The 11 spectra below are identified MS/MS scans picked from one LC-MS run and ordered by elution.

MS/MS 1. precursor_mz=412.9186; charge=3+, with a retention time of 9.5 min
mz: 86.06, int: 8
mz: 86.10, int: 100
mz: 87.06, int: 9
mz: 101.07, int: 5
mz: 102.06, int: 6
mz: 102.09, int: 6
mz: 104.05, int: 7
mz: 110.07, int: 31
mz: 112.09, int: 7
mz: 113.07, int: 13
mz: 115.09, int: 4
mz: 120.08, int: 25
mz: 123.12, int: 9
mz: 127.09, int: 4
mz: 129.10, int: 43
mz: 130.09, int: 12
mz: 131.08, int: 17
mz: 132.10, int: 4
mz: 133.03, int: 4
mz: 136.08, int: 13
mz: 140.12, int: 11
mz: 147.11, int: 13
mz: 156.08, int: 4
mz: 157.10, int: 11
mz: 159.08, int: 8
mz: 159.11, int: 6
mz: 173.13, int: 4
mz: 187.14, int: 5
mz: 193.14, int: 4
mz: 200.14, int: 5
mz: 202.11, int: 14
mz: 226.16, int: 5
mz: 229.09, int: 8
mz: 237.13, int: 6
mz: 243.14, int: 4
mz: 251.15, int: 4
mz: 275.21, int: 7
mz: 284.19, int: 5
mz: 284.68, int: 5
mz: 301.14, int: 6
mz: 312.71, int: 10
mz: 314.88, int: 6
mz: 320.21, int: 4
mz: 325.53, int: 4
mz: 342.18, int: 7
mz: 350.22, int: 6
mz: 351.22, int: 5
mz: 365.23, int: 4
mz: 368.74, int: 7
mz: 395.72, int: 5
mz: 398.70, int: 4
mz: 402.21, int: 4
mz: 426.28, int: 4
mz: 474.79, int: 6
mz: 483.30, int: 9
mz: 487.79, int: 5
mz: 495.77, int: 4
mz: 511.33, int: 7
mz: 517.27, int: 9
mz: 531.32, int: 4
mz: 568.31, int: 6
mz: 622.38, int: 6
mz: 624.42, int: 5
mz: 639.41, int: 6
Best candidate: GTINNLIHVKK, high
Explained peaks:
imm. L/I 86.10
imm. N 87.06
imm. H 110.07
y(1)-H2O 129.10
y(1)-NH3 130.09
a(2) 131.08
y(1) 147.11
b(2) 159.08
y(2) 275.21
y(5)++ 312.71
int. INN 342.18
int. IHV 350.22
int. HVK 365.23
y(7)++ 426.28
y(8)-NH3++ 474.79
y(8)++ 483.30
y(4) 511.33
y(9)-NH3++ 531.32
y(5) 624.42

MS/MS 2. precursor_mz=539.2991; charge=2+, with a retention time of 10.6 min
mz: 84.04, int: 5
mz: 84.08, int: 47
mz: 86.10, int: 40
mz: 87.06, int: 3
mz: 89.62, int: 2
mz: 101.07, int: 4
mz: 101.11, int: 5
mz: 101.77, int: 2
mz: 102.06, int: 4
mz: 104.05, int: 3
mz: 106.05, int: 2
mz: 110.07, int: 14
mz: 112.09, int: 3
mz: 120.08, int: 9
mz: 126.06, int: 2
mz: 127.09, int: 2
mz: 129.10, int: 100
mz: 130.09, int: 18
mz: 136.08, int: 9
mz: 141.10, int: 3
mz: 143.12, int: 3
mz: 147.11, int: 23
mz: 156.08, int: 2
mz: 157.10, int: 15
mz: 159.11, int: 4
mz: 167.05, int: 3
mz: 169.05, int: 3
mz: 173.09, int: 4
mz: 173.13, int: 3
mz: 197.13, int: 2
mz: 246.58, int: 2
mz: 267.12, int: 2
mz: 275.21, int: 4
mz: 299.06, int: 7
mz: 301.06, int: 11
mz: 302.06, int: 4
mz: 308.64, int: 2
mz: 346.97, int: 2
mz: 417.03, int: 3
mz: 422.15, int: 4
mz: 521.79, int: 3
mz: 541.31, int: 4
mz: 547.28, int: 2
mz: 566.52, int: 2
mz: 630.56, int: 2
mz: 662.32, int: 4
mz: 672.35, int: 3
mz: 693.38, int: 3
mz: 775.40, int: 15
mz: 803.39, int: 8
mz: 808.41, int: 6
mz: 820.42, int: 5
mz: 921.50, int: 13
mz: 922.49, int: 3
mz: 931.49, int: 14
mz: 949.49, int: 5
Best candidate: GVLDRMMKK, high
Explained peaks:
imm. K-NH3 84.08
imm. L/I 86.10
imm. K 101.11
imm. M 104.05
imm. R-NH3 112.09
a(2) 129.10
y(1)-NH3 130.09
y(1) 147.11
b(2) 157.10
y(2) 275.21
b(5) 541.31
int. RMMK 547.28
b(6) 672.35
y(5) 693.38
a(7) 775.40
b(7) 803.39
y(6) 808.41
y(7) 921.50
b(8) 931.49

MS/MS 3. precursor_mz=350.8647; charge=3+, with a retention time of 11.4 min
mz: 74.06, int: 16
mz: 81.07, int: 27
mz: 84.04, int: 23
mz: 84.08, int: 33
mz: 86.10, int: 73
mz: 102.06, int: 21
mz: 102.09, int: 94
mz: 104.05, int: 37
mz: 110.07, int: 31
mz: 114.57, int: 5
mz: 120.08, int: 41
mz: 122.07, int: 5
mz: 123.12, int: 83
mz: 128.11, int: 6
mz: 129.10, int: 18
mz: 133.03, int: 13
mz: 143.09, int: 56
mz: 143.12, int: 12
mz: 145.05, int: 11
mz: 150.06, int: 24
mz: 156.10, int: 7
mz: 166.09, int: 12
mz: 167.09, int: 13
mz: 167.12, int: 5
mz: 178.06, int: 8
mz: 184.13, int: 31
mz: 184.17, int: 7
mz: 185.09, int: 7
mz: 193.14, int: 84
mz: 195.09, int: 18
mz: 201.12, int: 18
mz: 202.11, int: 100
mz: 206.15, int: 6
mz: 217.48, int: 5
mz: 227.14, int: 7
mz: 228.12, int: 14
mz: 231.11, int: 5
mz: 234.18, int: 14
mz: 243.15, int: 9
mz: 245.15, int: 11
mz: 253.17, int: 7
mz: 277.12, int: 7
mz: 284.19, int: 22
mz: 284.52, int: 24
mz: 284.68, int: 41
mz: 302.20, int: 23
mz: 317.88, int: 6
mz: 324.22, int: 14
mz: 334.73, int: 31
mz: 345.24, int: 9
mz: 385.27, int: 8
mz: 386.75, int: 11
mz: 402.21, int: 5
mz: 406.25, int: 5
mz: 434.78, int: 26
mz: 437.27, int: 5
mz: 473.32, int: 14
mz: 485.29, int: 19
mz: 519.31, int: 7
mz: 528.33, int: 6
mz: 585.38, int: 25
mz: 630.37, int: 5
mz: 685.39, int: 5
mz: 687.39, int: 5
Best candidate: IRMTKGITM, fairly high
Explained peaks:
imm. T 74.06
imm. K-NH3 84.08
imm. L/I 86.10
imm. M 104.05
y(1) 150.06
b(3)++ 201.12
b(2)-NH3 253.17
b(5) 630.37
b(6) 687.39

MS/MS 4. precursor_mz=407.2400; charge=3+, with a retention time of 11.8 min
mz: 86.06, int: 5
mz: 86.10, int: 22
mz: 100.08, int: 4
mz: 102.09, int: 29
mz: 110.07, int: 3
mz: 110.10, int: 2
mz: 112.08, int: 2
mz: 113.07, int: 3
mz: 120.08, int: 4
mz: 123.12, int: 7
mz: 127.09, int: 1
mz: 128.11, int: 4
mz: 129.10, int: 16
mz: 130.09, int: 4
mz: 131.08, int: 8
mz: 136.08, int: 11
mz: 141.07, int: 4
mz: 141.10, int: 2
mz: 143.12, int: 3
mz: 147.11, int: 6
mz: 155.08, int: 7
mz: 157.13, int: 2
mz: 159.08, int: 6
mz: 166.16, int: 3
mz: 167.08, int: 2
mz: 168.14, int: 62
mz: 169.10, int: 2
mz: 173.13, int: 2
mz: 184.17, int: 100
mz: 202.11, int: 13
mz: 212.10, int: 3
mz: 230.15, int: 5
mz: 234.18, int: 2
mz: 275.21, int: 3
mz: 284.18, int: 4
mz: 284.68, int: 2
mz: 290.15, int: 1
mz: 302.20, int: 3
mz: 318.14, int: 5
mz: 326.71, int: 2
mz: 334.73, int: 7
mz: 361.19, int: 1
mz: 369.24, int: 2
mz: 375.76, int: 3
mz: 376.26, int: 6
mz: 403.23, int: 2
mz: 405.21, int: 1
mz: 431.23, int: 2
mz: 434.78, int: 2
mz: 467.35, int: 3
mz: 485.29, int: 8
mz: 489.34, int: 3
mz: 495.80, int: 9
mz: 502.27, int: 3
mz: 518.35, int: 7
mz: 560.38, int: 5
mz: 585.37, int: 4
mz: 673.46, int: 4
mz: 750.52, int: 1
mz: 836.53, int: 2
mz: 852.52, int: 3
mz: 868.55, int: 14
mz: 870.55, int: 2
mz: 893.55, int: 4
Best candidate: ASAPGYLAITKK, high
Explained peaks:
imm. L/I 86.10
y(1)-H2O 129.10
y(1)-NH3 130.09
a(2) 131.08
imm. Y 136.08
b(2)-H2O 141.07
y(1) 147.11
b(2) 159.08
b(3)-H2O 212.10
y(2) 275.21
int. PGY 318.14
y(3) 376.26
int. GYLA 405.21
int. PGYL 431.23
y(4) 489.34
y(9)++ 495.80
int. PGYLA 502.27
y(5) 560.38
y(6) 673.46
y(7) 836.53
y(8) 893.55

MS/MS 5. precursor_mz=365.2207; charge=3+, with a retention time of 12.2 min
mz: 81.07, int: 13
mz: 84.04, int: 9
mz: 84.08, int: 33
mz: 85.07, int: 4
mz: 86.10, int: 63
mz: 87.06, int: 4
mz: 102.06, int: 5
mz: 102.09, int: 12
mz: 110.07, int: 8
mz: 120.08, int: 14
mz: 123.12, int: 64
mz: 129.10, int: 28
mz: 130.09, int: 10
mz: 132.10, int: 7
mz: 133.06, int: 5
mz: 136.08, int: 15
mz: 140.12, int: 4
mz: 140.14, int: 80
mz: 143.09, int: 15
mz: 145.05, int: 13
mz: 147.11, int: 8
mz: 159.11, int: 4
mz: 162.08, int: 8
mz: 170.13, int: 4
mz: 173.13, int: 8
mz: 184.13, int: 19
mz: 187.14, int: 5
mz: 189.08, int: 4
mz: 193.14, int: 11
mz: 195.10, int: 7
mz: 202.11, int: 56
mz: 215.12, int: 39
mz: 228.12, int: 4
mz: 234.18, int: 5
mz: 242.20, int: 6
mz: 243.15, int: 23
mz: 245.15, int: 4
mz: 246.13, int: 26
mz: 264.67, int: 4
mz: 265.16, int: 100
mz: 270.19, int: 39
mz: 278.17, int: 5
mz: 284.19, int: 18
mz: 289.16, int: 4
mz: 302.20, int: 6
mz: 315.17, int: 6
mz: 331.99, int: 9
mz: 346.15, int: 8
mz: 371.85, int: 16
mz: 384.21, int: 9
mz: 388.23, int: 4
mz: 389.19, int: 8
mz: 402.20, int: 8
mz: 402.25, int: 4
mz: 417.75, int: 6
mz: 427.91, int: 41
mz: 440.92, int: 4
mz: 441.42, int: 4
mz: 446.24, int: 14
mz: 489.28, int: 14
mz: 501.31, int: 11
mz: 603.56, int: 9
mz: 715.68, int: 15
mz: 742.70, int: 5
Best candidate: RLPPEVNRI, fairly high
Explained peaks:
imm. E-H2O 84.04
imm. L/I 86.10
imm. N 87.06
imm. E 102.06
y(1) 132.10
a(2) 242.20
b(2) 270.19
y(3) 402.25
y(4) 501.31

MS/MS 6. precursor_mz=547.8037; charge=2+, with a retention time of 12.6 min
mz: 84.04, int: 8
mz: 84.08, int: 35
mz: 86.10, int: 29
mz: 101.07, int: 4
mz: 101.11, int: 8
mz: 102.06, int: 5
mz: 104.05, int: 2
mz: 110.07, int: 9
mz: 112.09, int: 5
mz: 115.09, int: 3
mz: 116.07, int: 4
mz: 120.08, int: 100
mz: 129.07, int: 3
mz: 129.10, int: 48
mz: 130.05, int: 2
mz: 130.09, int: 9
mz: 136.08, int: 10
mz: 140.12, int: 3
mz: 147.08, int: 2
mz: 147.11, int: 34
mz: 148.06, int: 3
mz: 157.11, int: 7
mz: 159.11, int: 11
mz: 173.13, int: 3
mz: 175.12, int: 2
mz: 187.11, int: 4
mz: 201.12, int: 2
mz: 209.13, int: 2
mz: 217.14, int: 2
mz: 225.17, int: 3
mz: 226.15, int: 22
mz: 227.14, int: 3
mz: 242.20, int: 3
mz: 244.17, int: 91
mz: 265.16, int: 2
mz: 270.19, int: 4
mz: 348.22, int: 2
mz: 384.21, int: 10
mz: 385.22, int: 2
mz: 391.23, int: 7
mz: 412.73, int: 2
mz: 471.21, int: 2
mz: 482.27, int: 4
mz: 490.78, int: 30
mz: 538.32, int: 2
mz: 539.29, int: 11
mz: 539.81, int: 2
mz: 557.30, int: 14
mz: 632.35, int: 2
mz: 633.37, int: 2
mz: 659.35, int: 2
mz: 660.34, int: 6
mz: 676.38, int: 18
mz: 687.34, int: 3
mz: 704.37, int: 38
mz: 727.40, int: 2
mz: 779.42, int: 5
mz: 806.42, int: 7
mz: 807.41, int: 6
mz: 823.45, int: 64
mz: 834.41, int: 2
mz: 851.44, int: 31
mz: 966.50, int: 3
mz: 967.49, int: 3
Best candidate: RTTPTFFPK, fairly high
Explained peaks:
imm. K-NH3 84.08
imm. K 101.11
imm. R-NH3 112.09
imm. F 120.08
y(1)-H2O 129.10
y(1)-NH3 130.09
y(1) 147.11
y(2)-H2O 226.15
y(2)-NH3 227.14
y(2) 244.17
y(3) 391.23
precursor-NH3++ 539.29
b(5) 557.30
a(6) 676.38
b(6)-NH3 687.34
b(6) 704.37
a(7) 823.45
b(7)-NH3 834.41
b(7) 851.44

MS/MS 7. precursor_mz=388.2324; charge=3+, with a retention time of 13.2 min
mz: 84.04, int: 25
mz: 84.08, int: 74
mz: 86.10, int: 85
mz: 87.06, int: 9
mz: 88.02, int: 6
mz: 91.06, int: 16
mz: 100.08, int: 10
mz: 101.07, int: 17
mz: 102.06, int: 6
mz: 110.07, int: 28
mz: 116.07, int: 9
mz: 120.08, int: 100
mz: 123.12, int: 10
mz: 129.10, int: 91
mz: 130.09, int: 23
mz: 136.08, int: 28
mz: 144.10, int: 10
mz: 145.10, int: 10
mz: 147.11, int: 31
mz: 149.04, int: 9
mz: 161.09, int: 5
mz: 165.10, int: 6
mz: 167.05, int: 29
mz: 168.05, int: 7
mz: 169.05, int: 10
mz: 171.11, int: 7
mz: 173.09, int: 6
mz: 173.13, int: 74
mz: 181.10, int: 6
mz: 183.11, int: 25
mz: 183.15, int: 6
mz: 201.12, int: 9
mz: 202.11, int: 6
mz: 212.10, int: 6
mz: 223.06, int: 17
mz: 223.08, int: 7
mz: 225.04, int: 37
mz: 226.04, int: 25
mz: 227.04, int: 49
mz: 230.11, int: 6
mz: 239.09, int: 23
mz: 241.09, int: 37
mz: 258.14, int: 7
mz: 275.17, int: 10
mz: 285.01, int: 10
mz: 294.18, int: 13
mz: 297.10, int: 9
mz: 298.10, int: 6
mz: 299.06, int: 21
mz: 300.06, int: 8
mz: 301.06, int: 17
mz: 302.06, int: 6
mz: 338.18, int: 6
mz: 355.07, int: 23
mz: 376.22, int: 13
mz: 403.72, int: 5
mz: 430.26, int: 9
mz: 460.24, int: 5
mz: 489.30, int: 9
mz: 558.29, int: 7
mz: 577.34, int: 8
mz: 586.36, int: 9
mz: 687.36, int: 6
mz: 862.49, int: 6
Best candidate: STKIFPLTQK, high
Explained peaks:
imm. Q-NH3 84.04
imm. K-NH3 84.08
imm. L/I 86.10
imm. Q 101.07
imm. F 120.08
y(1)-H2O 129.10
y(1)-NH3 130.09
y(1) 147.11
a(2) 161.09
y(2)-NH3 258.14
y(2) 275.17
y(3) 376.22
b(4) 430.26
y(4) 489.30
b(5) 577.34
y(5) 586.36

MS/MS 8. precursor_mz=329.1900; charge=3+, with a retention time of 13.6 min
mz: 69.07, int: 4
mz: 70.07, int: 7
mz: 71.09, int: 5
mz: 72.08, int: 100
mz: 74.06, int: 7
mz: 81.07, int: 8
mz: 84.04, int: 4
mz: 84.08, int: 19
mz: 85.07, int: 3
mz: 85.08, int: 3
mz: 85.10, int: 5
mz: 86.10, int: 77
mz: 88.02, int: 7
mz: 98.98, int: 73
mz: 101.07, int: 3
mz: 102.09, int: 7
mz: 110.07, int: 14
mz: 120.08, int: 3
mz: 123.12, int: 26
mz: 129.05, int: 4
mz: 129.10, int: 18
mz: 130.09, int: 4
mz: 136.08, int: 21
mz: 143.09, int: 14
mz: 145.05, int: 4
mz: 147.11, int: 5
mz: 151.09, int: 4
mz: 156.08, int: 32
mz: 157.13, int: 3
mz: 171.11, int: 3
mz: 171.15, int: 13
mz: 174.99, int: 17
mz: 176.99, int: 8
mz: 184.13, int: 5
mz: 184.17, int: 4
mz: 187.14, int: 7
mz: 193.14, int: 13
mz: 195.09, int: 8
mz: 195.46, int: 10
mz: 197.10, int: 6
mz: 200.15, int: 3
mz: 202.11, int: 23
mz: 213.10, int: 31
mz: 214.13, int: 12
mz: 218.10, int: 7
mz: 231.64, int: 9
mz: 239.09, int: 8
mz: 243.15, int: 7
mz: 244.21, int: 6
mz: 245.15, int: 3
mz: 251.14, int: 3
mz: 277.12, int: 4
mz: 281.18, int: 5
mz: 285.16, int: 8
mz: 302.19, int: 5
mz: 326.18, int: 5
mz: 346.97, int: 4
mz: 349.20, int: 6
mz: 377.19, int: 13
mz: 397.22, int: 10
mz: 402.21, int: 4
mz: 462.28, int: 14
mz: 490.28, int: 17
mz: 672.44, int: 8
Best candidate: GRYLVALGH, high
Explained peaks:
imm. V 72.08
imm. L/I 86.10
imm. H 110.07
imm. Y 136.08
y(1) 156.08
int. VA 171.11
y(2)-H2O 195.09
b(2)-NH3 197.10
y(2) 213.10
b(2) 214.13
y(3) 326.18
a(3) 349.20
b(3) 377.19
y(4) 397.22
a(4) 462.28
b(4) 490.28

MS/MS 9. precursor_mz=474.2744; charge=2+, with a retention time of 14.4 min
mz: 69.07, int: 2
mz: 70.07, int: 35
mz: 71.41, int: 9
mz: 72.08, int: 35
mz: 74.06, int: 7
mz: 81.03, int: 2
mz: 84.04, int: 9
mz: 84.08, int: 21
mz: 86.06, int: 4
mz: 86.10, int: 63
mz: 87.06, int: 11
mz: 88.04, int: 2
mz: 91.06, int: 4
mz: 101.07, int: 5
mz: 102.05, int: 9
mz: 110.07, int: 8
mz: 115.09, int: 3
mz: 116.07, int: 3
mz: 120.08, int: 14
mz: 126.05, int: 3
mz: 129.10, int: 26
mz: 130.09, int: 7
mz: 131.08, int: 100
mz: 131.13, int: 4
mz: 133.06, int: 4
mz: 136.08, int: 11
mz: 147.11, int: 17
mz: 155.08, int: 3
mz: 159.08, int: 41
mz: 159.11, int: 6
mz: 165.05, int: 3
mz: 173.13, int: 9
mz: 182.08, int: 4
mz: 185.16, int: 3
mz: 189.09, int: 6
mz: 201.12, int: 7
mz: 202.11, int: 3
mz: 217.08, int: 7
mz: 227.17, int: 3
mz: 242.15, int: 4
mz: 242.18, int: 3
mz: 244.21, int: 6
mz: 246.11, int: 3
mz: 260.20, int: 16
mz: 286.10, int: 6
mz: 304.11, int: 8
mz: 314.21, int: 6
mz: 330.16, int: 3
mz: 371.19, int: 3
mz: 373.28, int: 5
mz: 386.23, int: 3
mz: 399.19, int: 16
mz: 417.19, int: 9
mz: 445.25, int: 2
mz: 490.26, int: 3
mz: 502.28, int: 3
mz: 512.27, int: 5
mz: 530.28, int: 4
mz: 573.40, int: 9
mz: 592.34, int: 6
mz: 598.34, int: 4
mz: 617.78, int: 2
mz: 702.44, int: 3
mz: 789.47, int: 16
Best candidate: SASESLILK, high
Explained peaks:
imm. E-H2O 84.04
imm. K-NH3 84.08
imm. L/I 86.10
imm. E 102.05
y(1)-H2O 129.10
y(1)-NH3 130.09
a(2) 131.08
y(1) 147.11
b(2) 159.08
int. SL-CO 173.13
int. SE-CO 189.09
int. SL 201.12
int. SE 217.08
int. LI 227.17
y(2)-H2O 242.18
b(3) 246.11
y(2) 260.20
int. SES-H2O 286.10
int. SES 304.11
int. SLI 314.21
int. ESL 330.16
y(3) 373.28
y(7)-H2O++ 386.23
int. SESL 417.19
y(5) 573.40
y(6) 702.44
y(7) 789.47

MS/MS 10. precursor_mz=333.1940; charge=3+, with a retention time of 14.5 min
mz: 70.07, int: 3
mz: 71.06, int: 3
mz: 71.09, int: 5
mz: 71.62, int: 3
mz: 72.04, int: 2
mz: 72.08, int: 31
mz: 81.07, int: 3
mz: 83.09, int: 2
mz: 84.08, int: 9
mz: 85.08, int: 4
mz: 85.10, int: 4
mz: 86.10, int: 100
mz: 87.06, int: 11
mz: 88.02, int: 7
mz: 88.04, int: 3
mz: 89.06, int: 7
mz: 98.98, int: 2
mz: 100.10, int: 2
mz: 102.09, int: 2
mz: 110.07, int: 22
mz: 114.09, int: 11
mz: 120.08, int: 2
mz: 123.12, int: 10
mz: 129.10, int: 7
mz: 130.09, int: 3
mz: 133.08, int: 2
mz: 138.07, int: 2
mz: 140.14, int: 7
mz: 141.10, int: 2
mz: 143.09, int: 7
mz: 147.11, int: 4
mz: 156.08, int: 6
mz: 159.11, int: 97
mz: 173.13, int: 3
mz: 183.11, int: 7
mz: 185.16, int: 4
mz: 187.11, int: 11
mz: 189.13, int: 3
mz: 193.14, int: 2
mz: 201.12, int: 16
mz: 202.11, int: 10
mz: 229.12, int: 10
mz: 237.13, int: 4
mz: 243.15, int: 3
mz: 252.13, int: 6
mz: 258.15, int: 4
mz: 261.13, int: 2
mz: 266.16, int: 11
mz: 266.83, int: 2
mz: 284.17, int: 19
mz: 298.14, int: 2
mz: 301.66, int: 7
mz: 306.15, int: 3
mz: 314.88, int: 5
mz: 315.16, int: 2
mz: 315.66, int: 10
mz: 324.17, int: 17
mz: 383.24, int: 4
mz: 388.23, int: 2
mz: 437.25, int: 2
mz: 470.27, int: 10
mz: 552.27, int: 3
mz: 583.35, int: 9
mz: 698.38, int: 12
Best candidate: SVLDLSVHK, high
Explained peaks:
imm. V 72.08
imm. K-NH3 84.08
imm. L/I 86.10
imm. D 88.04
imm. H 110.07
y(1)-H2O 129.10
y(1)-NH3 130.09
y(1) 147.11
a(2) 159.11
int. LS-CO 173.13
int. LS-H2O 183.11
b(2) 187.11
int. LS 201.12
int. LD 229.12
int. VH 237.13
y(2)-H2O 266.16
y(2) 284.17
y(3) 383.24
int. LSVH 437.25
y(4) 470.27
y(5) 583.35
y(6) 698.38

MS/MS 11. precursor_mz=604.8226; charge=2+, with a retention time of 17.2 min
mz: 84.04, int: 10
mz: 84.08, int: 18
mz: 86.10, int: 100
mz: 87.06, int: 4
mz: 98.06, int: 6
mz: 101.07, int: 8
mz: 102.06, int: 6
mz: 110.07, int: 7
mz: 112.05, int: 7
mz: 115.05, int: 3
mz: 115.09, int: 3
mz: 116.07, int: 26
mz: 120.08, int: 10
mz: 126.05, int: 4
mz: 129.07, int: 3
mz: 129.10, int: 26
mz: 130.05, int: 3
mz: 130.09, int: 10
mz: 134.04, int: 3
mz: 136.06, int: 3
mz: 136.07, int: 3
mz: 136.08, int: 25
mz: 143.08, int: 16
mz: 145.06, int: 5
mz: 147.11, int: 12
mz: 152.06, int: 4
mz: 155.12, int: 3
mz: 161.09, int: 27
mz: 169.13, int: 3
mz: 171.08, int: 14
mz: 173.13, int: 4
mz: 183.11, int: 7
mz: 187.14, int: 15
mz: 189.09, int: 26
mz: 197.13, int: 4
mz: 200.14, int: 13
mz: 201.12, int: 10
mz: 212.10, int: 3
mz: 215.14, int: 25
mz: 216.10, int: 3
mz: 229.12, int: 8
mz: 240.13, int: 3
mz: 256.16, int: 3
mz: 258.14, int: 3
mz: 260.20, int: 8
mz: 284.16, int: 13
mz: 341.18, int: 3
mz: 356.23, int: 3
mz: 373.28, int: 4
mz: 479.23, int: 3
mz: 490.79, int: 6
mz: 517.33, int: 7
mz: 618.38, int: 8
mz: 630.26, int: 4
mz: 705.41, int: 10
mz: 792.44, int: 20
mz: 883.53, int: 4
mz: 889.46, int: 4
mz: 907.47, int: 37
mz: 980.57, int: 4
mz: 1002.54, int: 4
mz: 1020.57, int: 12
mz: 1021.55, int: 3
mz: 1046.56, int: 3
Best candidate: STLDSSTGSLLK, high
Explained peaks:
imm. K-NH3 84.08
imm. L/I 86.10
y(1)-H2O 129.10
y(1)-NH3 130.09
int. GS 145.06
y(1) 147.11
a(2) 161.09
b(2)-H2O 171.08
int. SL-CO 173.13
int. SL-H2O 183.11
int. TL-CO 187.14
b(2) 189.09
int. TL-H2O 197.13
int. SL 201.12
int. TL 215.14
int. LD 229.12
int. GSL-H2O 240.13
int. GSL 258.14
y(2) 260.20
b(3)-H2O 284.16
y(3) 373.28
y(5) 517.33
y(6) 618.38
y(7) 705.41
y(8) 792.44
y(9)-H2O 889.46
y(9) 907.47
y(10)-H2O 1002.54

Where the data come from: Species sampled: Homo sapiens. Conditions of this sample: material: kidney tumour tissue; clinical group: renal cell carcinoma; extract: HLA class I immunopeptides (W6/32 immunoprecipitation); fraction: 2. No protease was used to prepare these peptides. MS used: Q Exactive HF.